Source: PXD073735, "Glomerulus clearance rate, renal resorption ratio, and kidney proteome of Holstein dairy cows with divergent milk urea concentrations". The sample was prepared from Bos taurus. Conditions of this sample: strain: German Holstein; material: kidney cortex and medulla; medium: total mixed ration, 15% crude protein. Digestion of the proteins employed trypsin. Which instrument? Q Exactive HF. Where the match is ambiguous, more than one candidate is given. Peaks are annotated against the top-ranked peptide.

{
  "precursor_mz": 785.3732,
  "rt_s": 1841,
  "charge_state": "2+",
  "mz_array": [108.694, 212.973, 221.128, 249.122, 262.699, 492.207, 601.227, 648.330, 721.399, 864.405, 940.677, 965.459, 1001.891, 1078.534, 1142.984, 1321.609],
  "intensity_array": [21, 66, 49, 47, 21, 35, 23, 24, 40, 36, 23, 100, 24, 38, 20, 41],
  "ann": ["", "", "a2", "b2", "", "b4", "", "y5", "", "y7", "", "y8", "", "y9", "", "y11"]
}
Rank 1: TFDQLTSEESKER, highly likely, 90%
Molecular formula: C65H104N18O27
Monoisotopic mass: 1568.7318 Da
Error: +0.0 ppm
Matched intensity: 61%
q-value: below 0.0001
Protein match: Reticulocalbin-1 (RCN1, G3N2L2)
Order taken from the database: T1-F2, D3-Q4, S7-E8, E9-R13